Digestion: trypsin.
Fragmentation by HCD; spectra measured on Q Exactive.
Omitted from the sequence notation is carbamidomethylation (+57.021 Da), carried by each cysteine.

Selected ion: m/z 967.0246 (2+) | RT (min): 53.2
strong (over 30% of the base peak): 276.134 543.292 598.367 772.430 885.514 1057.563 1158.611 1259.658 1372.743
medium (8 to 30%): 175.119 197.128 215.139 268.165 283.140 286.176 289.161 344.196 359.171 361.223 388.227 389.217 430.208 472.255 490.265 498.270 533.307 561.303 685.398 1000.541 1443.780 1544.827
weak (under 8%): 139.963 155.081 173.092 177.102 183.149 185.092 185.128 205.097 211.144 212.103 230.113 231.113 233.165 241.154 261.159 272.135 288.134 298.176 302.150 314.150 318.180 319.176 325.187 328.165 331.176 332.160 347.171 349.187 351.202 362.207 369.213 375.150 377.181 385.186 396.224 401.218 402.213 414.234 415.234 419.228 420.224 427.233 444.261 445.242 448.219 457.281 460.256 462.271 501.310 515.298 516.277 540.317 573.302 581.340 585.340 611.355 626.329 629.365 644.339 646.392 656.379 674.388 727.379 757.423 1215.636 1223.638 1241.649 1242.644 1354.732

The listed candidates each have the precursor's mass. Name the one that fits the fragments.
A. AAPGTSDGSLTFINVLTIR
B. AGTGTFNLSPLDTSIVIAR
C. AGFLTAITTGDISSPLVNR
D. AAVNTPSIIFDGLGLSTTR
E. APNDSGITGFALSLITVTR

Option C.

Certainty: 0.99
Fragment matches: 1259.658 y12 | 1057.563 y10 | 885.514 y8 | 1158.611 y11 | 543.292 b6-H2O | 1372.743 y13 | 276.134 b3 | 772.430 y7 | 598.367 y5 | 561.303 b6 | 1443.780 y14 | 472.255 b5-H2O | 685.398 y6 | 289.161 y2 | 1544.827 y15 | 1000.541 y9 | 175.119 y1 | 344.196 int FLT-H2O | 490.265 b5 | 361.223 a4 | 268.165 int LTA-H2O | 215.139 int LT | 286.176 int LTA | 197.128 int LT-H2O | 533.307 a6 | 389.217 b4 | 388.227 y3 | 656.379 b7-H2O | 581.340 y5-NH3 | 173.092 int TA | 674.388 b7 | 1241.649 y12-H2O | 1242.644 y12-H2O isotope | 272.135 y2-NH3 | 205.097 int GF | 211.144 int PL | 318.180 int GFL | 462.271 a5 | 177.102 int GF-CO | 155.081 int TA-H2O | 233.165 int FL-CO | 646.392 a7 | 185.092 int SP | 261.159 int FL | 183.149 int PL-CO | 757.423 b8-H2O | 362.207 int FLT | 419.228 int GFLT | 1354.732 y13-H2O | 501.310 y4 | 185.128 int AI | 298.176 int SPL | 375.150 int TTGD